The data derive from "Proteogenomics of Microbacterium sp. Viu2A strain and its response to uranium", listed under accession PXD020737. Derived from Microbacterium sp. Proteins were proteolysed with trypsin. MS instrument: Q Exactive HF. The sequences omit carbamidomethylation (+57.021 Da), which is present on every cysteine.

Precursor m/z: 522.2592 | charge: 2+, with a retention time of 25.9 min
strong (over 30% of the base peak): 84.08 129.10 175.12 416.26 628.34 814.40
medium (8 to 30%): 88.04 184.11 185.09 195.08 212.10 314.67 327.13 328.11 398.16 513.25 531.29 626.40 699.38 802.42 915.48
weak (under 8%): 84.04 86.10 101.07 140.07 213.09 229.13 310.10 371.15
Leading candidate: QTDAPDAGLR (confidence 99%)
PTMs: none | Formula: C42H70N14O17 | Share of listed intensity explained: 70% | Bond coverage: 6 of 9
Peak identities: 84.04 = Imm-Q-NH3; 86.10 = Imm-L/I; 88.04 = Imm-D; 101.07 = a1; 175.12 = y1; 212.10 = b2-H2O; 213.09 = b2-NH3; 314.67 = y6++; 327.13 = b3-H2O; 328.11 = b3-NH3; 398.16 = b4-H2O; 416.26 = y4; 513.25 = parent-H2O++; 531.29 = y5; 628.34 = y6; 699.38 = y7; 814.40 = y8